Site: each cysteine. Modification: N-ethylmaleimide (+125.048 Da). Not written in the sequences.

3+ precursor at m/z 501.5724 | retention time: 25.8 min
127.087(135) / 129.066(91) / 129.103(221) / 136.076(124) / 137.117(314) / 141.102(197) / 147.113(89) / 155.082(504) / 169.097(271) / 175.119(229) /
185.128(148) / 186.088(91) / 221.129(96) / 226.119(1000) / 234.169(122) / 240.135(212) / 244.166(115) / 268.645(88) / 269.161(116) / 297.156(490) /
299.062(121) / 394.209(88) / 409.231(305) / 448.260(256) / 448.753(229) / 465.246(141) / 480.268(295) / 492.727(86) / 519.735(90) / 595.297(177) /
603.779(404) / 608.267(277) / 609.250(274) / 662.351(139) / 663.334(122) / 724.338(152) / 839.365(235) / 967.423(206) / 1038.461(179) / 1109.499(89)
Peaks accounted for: 175.119 (y1 +R) | 409.231 (y3 +PH) | 480.268 (y4 +A) | 595.297 (y5 +D) | 724.338 (y6 +E) | 839.365 (y7 +D) | 967.423 (y9 +GA) | 1038.461 (y10 +A) | 519.735 (y10^2) | 1109.499 (y11 +A) | 603.779 (y12^2 +P) | 155.082 (b2 +[+26.0157]-AG) | 226.119 (b3 +A) | 297.156 (b4 +A) | 394.209 (b5 +P) | 465.246 (b6 +A) | 127.087 (a2) | 269.161 (a4) | 129.066 (int. GA) | 141.102 (int. AP-CO) | 169.097 (int. AP) | 240.135 (int. AAP)
Putative IDs:
1. [+26.0157]-AGAAPAAGADEDAPHR [0.90]
Calculated mass: 1501.6910 Da
Mass error: +2.9 ppm
Explained intensity: 66%
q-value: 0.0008
From protein: Tyrosine--tRNA ligase (TyrRS, Q9VV60)
Position in protein: 351-366
Taxon: Drosophila melanogaster
Observed mass: 1501.695 Da
Stretches of unproven order: A1-G2, G8-A9, P14-H15

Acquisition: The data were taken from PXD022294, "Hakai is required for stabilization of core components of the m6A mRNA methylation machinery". The sample was prepared from Drosophila melanogaster. Sample details: strain: S2R+; material: cells; silac mix: Hakai knockdown (heavy) vs lacZ control knockdown (light), forward. Peptides were generated by digestion with trypsin. Instrument used: Q Exactive Plus. Fragmentation used: HCD.